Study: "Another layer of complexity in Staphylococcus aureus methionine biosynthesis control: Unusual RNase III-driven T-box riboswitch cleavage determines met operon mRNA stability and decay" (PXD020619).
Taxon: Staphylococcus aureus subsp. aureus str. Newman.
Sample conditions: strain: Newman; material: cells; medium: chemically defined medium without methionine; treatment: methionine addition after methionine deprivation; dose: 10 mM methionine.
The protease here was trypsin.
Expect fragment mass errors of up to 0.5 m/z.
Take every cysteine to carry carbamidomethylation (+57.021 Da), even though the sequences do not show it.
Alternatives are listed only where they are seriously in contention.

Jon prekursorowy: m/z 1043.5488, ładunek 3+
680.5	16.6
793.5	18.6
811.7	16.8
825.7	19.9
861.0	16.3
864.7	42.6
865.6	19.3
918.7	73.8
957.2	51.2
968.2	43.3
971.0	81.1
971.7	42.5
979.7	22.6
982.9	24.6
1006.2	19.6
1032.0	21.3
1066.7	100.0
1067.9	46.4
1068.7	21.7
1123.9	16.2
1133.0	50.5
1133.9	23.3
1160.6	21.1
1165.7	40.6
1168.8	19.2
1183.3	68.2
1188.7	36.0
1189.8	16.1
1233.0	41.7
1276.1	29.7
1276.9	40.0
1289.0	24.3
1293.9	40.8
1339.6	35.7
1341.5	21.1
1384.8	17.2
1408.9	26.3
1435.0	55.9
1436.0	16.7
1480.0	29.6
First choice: LFTSESVTEGHPDK(+8.01)IADQVSDAILDAILK(+8.01), 99%
Formula: C125[13C]12H222N30[15N]4O48
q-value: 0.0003
Observed mass: 3127.625 Da
Peak assignments:
680.5	16.6 y6
793.5	18.6 y7
811.7	16.8 ?
825.7	19.9 b15++
861.0	16.3 b16++
864.7	42.6 y8
865.6	19.3 y8 M+1
918.7	73.8 b17++
957.2	51.2 y27+++
968.2	43.3 ?
971.0	81.1 y18++
971.7	42.5 ?
979.7	22.6 y9
982.9	24.6 b18++
1006.2	19.6 y28+++
1032.0	21.3 b19++
1066.7	100.0 y10
1067.9	46.4 y10 M+1
1068.7	21.7 ?
1123.9	16.2 ?
1133.0	50.5 y21++
1133.9	23.3 ?
1160.6	21.1 ?
1165.7	40.6 y11
1168.8	19.2 b22++
1183.3	68.2 y22++
1188.7	36.0 b11
1189.8	16.1 b11 M+1
1233.0	41.7 y23++
1276.1	29.7 ?
1276.9	40.0 ?
1289.0	24.3 ?
1293.9	40.8 y12
1339.6	35.7 b25++
1341.5	21.1 ?
1384.8	17.2 ?
1408.9	26.3 y13
1435.0	55.9 y27++
1436.0	16.7 ?
1480.0	29.6 y14